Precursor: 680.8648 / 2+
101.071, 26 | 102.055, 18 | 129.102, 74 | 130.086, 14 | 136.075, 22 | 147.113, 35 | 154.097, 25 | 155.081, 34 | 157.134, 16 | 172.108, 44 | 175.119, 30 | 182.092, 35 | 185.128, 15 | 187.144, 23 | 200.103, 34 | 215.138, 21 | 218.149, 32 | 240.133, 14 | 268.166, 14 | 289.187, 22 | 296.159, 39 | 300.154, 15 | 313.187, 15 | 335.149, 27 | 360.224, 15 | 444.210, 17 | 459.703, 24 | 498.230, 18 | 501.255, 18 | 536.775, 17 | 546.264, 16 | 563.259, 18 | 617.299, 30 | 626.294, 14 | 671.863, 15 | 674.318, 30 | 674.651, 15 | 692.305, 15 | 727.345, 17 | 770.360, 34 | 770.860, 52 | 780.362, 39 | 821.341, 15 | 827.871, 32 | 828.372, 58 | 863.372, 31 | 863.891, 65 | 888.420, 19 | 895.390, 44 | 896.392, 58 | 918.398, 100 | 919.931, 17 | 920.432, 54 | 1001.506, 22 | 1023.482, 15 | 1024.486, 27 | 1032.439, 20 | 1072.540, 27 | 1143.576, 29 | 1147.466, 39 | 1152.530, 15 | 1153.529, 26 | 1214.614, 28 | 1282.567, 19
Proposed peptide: ERPDQVYLAAAK [confident, 98%]
Modified residues: none; Elemental formula: C60H97N17O19; Matched intensity: 26%; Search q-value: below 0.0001; From protein: GDP-L-fucose synthase (fcl, Q1ML33); Position in protein: 57-68; Taxon: Rhizobium johnstonii; Observed mass: 1359.715 Da; Residues the ladder does not order: E1-D4, V6-Y7
Ions assigned: 101.071 (Imm-Q), 102.055 (a1), 129.102 (y1-H2O), 130.086 (y1-NH3), 136.075 (Imm-Y), 147.113 (y1), 218.149 (y2), 289.187 (y3), 360.224 (y4), 498.230 (b4), 501.255 (b8++), 536.775 (b9++), 626.294 (b5), 671.863 (prec-H2O++), 888.420 (b7), 1001.506 (b8), 1072.540 (b9), 1143.576 (b10), 1214.614 (b11)
Likely co-fragmented peptide: LTDNPEEIDC(cam)R/2 at m/z 681.30, with 175.119 (y1), 215.138 (b2), 335.149 (y2), 444.210 (b4), 563.259 (y4), 692.305 (y5), 821.341 (y6), 918.398 (y7), 1032.439 (y8), 1147.466 (y9)

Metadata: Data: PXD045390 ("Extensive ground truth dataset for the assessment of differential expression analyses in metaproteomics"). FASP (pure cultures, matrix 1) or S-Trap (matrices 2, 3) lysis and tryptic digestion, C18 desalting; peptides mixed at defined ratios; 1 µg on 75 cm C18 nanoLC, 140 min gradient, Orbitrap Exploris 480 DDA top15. The protease used was trypsin. Fragment spectra were generated by HCD and measured on Orbitrap Exploris 480.